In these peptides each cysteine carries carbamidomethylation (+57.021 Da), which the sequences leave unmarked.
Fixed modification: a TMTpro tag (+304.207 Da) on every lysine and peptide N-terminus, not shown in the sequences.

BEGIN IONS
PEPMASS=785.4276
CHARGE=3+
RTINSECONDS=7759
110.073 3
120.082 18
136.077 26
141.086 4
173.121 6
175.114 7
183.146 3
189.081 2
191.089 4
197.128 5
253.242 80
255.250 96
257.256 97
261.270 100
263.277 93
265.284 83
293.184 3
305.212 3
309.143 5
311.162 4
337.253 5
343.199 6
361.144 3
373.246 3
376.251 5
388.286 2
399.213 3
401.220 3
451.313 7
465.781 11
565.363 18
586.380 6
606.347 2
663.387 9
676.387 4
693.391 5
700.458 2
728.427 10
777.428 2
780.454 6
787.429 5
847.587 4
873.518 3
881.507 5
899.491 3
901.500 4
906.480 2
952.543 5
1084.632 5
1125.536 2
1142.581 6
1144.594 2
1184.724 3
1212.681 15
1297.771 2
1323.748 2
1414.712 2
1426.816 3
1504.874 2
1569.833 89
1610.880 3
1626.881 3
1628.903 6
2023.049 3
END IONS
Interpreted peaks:
451.313,y(1)
780.454,y(4)
881.507,y(5)
952.543,y(6)
1212.681,y(8)
1569.833,y(11)
565.363,b(2)
728.427,b(3)
899.491,b(5)
1142.581,b(7)
676.387,y(3)-NH3
1125.536,b(7)-NH3
120.082,immonium F
136.077,immonium Y
305.212,intact tag
Leading candidate: FIYGNQDLFATSQNK (very high, 99%)
Molecular formula: C95[13C]14H166N22[15N]4O31; Calculated monoisotopic mass: 2353.2563 Da; Precursor mass error: +2.0 ppm; Backbone bonds with an ion: 9 of 14; Neutral mass: 2353.261 Da; Order taken from the database: F1-I2, Q6-D7, L8-F9, S12-N14

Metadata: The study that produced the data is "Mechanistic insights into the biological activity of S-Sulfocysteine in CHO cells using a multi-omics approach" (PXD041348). Sample from Cricetulus griseus. Proteolytic enzyme: trypsin. Instrument of acquisition: timsTOF Pro.